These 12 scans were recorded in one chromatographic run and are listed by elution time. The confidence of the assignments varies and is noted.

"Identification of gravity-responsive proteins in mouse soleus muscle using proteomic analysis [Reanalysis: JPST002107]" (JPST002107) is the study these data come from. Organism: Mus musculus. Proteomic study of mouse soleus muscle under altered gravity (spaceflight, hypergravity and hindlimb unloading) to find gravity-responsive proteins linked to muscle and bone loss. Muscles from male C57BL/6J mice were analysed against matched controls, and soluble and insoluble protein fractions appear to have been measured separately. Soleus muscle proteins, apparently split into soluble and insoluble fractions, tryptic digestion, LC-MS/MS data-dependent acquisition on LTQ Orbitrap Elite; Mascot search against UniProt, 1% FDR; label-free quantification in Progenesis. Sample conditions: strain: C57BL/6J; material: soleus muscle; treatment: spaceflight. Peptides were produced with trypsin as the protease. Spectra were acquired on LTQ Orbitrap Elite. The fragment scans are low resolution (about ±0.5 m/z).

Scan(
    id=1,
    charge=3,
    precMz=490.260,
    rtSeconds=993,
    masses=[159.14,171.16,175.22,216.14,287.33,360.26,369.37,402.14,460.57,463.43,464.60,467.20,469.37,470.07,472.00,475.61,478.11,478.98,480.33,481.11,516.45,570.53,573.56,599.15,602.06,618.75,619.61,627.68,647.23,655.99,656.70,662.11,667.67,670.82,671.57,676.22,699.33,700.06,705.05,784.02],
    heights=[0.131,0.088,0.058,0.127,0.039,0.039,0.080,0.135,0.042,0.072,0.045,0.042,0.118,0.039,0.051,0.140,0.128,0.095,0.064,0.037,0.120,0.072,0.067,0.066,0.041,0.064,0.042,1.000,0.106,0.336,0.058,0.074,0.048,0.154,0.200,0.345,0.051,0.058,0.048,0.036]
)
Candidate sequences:
1) ASNDRPPGTGGVK(cam)R 70%
2) something unlisted 30%
Assigned peaks:
159.14: b2
175.22: y1
287.33: y5^2
463.43: y9^2
516.45: y4
573.56: y5
599.15: y11^2
655.99: y12^2

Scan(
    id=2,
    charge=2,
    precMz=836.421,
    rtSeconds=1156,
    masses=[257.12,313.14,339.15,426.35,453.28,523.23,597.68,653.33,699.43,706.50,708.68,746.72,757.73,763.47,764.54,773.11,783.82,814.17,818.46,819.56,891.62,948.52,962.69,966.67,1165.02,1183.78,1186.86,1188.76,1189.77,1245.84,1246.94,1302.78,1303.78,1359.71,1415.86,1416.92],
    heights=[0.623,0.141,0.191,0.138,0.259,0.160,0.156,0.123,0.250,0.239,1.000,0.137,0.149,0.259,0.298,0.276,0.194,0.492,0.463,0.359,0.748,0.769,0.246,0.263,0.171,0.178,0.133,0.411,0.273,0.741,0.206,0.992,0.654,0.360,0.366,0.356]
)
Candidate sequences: none found

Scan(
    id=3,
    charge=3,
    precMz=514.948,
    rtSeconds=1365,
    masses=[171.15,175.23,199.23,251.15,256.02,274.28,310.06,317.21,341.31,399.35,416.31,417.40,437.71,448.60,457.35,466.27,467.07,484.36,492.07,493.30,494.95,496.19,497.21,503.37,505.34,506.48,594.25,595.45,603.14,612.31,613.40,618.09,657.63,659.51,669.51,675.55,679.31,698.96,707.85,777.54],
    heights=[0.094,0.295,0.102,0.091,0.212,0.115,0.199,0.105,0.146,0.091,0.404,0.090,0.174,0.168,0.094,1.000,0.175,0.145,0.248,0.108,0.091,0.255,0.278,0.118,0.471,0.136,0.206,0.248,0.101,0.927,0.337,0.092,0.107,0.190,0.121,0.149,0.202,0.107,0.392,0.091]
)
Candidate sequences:
1) KPISADAK(cam)EVHYK 50%
2) KPISAD(cam)AKEVHYK 10%
3) KPISADAKEVH(cam)YK 5%
4) something unlisted 35%
These differ only in where the modification sits.
Assigned peaks, assuming the first:
310.06: y2
466.27: y7^2
497.21: b5
603.14: y10^2
612.31: b6
613.40: b6+i
659.51: y11^2
698.96: b12^2 or y12-18^2
707.85: y12^2

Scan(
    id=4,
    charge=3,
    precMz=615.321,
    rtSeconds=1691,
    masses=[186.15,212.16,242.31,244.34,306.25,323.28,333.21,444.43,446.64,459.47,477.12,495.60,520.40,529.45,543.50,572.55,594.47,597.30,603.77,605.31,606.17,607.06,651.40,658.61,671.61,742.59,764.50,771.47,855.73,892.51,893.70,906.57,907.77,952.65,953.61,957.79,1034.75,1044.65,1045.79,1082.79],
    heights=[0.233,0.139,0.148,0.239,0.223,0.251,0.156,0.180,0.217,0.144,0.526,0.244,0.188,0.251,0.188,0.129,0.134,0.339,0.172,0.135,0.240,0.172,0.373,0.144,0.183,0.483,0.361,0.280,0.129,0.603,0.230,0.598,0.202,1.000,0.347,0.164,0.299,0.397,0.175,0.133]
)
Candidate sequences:
1) GQHAAE(cam)IQPLAQSHATK 30%
2) GQH(cam)AAEIQPLAQSHATK 25%
3) (cam)-GQHAAEIQPLAQSHATK 15%
4) something unlisted 30%
These differ only in where the modification sits.
Assigned peaks, assuming the first:
186.15: b2
306.25: b3-17
323.28: b3
477.12: y9^2
495.60: b9^2
543.50: y5
597.30: y11^2
651.40: b6 or b12^2
671.61: y6
742.59: y7
764.50: b7
855.73: y8
892.51: b8
893.70: b8+i
952.65: y9
953.61: y9+i

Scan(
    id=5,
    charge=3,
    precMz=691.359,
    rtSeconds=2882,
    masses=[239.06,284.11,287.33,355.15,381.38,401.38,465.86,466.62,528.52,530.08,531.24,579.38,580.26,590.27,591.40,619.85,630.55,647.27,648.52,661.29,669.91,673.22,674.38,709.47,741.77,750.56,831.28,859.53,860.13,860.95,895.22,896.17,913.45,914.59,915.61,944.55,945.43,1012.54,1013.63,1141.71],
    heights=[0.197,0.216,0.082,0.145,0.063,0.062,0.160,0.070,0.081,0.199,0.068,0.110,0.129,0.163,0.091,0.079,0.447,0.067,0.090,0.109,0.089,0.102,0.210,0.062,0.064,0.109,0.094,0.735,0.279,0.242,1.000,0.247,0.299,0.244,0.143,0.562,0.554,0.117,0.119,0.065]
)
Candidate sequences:
1) AIVAGDQNVEYKGTVWH(cam)K 10%
2) AIVAGDQNVEYK(cam)GTVWHK 10%
3) AIVAGDQNVE(cam)YKGTVWHK 5%
4) AIVAGD(cam)QNVEYKGTVWHK 5%
5) something unlisted 70%
These differ only in where the modification sits.
Assigned peaks, assuming the first:
284.11: b3
355.15: b4
673.22: b13^2
831.28: y13^2
859.53: y14^2
895.22: y15^2
944.55: y16^2

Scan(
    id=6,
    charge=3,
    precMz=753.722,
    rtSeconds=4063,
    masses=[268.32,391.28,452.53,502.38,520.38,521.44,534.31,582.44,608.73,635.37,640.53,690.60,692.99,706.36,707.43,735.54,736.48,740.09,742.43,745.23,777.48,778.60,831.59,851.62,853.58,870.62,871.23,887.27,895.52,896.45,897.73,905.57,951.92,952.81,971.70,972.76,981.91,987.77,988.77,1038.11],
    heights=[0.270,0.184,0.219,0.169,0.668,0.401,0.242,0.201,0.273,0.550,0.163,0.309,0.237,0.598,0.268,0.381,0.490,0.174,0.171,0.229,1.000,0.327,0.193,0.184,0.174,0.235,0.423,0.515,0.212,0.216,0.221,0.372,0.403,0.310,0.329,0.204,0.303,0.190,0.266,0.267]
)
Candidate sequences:
1) LATALQK(cam)LEEAEKAADESER 35%
2) LATALQKLEEAE(cam)KAADESER 10%
3) LATALQKLE(cam)EAEKAADESER 10%
4) LATALQKLEE(cam)AEKAADESER 10%
5) something unlisted 35%
These differ only in where the modification sits.
Assigned peaks, assuming the first:
268.32: b3-18
391.28: y3
502.38: y4-18
520.38: y4
635.37: y5
706.36: y6
707.43: y6+i
777.48: y7
778.60: y7+i
831.59: y14^2
870.62: b16^2
895.52: y15^2
905.57: y8
951.92: y16^2
987.77: y17^2
1038.11: y18^2

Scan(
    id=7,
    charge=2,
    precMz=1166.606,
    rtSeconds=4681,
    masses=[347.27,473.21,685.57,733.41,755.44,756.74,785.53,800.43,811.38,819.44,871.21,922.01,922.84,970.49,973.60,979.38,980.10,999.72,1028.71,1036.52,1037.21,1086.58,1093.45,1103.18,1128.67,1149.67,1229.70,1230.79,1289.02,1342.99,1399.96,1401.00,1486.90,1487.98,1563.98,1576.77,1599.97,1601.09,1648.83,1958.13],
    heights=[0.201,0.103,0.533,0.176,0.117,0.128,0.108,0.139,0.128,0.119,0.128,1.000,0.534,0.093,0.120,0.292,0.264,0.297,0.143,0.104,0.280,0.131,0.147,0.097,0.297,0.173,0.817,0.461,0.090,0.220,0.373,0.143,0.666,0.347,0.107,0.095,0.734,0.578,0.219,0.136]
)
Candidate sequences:
1) IFNN(deam)GADLSGITEENAPLKLSK 95%
Stretches of unproven order: I1-F2, G5-D7, E14-N15, P17-K22
Assigned peaks:
347.27: y3 or a3
473.21: b4-17
685.57: y6
733.41: b7
756.74: y7
800.43: y15^2
922.01: y18^2
973.60: b10-17
999.72: y9
1036.52: y20^2
1086.58: b11-17
1128.67: y10
1229.70: y11
1230.79: y11+i
1342.99: y12
1399.96: y13
1401.00: y13+i
1486.90: y14
1487.98: y14+i
1576.77: b15
1599.97: y15
1601.09: y15+i
1958.13: y19

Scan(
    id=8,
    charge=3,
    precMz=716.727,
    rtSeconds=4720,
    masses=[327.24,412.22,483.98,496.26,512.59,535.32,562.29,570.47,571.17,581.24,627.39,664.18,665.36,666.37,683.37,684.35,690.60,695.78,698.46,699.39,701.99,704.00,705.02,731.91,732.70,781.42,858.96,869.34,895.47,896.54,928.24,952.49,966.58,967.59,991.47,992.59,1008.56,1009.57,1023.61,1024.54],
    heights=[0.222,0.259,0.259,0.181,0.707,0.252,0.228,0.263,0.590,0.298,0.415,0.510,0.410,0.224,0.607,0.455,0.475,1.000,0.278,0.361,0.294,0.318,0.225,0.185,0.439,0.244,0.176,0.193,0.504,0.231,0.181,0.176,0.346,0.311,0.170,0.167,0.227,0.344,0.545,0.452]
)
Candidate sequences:
1) (cam)-RAVEKLSVEALNSLTGEFK 15%
2) RAVE(cam)KLSVEALNSLTGEFK 10%
3) RAVEK(cam)LSVEALNSLTGEFK 10%
4) RAVEKLSVE(cam)ALNSLTGEFK 5%
5) something unlisted 60%
These differ only in where the modification sits.
Assigned peaks, assuming the first:
535.32: b9^2
562.29: b10-17^2 or b10-18^2
571.17: b10^2
581.24: y5
627.39: b11^2
781.42: y7
895.47: y8
896.54: y8+i
928.24: b17^2
991.47: y9-17
1008.56: y9

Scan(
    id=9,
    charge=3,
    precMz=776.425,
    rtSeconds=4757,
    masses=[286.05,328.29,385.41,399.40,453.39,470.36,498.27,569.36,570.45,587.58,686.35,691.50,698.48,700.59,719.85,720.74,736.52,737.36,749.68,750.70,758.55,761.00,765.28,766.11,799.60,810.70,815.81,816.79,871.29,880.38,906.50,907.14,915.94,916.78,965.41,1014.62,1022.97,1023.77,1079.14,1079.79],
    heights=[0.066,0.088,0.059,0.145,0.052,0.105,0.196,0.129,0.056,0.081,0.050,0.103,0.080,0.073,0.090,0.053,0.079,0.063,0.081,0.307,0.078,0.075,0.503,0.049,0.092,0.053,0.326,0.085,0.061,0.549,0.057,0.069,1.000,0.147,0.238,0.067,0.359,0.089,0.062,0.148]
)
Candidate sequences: unidentified

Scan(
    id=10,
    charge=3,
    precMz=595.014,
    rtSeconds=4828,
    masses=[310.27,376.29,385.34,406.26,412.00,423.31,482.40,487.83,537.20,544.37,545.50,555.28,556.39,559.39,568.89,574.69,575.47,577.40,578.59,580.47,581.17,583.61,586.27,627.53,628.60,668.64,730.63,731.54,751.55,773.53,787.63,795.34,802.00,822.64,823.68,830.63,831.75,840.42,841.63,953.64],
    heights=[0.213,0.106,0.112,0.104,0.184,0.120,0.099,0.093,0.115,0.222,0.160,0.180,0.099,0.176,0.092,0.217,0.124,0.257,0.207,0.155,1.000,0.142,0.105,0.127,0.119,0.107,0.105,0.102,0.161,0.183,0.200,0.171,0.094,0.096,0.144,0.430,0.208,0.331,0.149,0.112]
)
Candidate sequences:
1) HGC(cam)TVLTALGTILK(carb)KK 50%
2) HGC(cam)TVLTALGTILKK(carb)K 35%
These differ only in where the modification sits.
Assigned peaks, assuming the first:
385.34: b7^2
537.20: b5-18
555.28: b5
559.39: y4
773.53: y6
823.68: y15^2
830.63: y7
831.75: y7+i
840.42: b8
953.64: b9

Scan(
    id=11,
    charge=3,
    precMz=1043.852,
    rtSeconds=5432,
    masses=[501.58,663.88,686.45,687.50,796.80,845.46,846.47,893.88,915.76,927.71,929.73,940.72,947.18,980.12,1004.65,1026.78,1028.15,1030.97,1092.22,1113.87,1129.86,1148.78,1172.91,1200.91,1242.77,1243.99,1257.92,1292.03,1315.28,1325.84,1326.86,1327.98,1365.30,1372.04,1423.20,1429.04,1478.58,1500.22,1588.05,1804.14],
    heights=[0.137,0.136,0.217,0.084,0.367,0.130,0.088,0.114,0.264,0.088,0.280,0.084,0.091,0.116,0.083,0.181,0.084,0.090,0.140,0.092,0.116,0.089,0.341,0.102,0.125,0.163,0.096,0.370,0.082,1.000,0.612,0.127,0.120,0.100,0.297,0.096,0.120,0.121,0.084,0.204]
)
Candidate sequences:
1) NGNPVAENFRVEEFSLPDALNEGQVQVR with an M+1 precursor 25%
2) NGNPVAENFRVEEFSLPDALN(deam)EGQVQVR 10%
3) N(deam)GNPVAENFRVEEFSLPDALNEGQVQVR 10%
4) NGNPVAEN(deam)FRVEEFSLPDALNEGQVQVR 5%
5) something unlisted 50%
Assigned peaks, assuming the first:
501.58: y4
686.45: y6
687.50: y6+i
796.80: b8
893.88: b16-18^2
915.76: a9
929.73: y8
1113.87: y10
1148.78: b21-18^2
1325.84: y12
1326.86: y12+i
1804.14: b16

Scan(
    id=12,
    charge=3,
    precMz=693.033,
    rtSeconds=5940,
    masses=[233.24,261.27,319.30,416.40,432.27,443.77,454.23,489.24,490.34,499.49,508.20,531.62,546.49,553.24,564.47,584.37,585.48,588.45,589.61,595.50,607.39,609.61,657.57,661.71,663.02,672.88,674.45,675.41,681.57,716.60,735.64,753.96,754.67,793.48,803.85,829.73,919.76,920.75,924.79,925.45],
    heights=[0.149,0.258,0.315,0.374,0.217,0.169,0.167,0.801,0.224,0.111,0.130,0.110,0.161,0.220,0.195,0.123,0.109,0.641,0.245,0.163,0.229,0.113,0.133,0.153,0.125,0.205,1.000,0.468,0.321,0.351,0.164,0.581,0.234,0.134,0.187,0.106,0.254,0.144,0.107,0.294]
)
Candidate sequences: unknown